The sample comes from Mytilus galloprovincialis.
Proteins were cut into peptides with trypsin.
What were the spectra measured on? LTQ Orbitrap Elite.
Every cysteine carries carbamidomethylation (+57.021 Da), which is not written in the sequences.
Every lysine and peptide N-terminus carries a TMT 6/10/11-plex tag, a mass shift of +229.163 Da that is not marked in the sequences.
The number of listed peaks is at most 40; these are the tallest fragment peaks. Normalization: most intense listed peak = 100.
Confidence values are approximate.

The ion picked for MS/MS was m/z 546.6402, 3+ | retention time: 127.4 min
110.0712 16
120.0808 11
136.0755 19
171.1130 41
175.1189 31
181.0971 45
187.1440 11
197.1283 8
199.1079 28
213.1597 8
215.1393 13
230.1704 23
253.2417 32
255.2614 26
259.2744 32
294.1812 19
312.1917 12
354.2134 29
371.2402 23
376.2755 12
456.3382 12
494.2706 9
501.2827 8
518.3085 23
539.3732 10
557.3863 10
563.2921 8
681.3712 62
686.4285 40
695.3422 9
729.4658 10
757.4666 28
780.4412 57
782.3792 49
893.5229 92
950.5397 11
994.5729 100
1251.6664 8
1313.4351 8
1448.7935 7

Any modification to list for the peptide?
Modifications to report: none.

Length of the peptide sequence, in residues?
13 residues in total.

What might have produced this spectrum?
ILTEAVSNSGYVR (confident)

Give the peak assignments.
136.0755 [Imm-Y] | 175.1189 [y1] | 230.1704 [cleaved tag] | 456.3382 [b2] | 494.2706 [y4] | 539.3732 [b3-H2O] | 557.3863 [b3] | 563.2921 [y5-H2O] | 686.4285 [b4] | 695.3422 [y6] | 729.4658 [a5] | 757.4666 [b5] | 782.3792 [y7]

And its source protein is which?
G8 domain-containing protein (MGAL_10B015038, A0A8B6BGH7), residues 931 to 943.